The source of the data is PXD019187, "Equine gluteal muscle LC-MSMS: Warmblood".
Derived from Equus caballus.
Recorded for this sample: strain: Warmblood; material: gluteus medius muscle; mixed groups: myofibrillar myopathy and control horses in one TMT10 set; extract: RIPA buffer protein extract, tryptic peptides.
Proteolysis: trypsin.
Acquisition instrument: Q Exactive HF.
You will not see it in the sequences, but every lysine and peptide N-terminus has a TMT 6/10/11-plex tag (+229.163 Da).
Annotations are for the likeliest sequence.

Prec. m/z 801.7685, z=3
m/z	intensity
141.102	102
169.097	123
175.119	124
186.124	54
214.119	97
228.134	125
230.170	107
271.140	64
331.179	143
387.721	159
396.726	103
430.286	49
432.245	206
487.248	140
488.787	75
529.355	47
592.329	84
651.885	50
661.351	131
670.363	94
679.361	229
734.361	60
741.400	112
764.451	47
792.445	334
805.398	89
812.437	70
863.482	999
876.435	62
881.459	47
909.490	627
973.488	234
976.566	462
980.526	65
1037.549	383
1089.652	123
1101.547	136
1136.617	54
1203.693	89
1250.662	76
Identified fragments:
y1 +R	175.119
y7	734.361
y8 +A	805.398
y9 +A	876.435
y10 +P	973.488
y10 2+	487.248
y12 +GA	1101.547
b3 +TNF	592.329
b4 +S	679.361
b5 +L	792.445
b6 +A	863.482
b7 +I	976.566
b8 +L	1089.652
b9 +N	1203.693
y7-CH4SO	670.363
y8-CH4SO	741.400
y9-CH4SO	812.437
y10-CH4SO	909.490
y11-CH4SO	980.526
y12-CH4SO	1037.549
y13-CH4SO	1136.617
y14-CH4SO	1250.662
b4-H2O	661.351
a5	764.451
internal AP-CO	141.102
internal AP	169.097
internal NV-CO	186.124
internal NV	214.119
internal LN	228.134
internal NVG	271.140
whole tag	230.170
Candidates:
- TNFSLAILNVGAPAAGM[+15.9949]NAAVR	0.99
Modified residues: oxidation on M17 | Chemical formula: C102[13C]4H176N29[15N]O31S | Calculated mass: 2402.2943 Da | Matched intensity: 86% | Cleavages seen: 13 of 21 | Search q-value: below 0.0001 | From protein: ATP-dependent 6-phosphofructokinase (PFKL, A0A9L0S0F5) | Position in protein: 397-418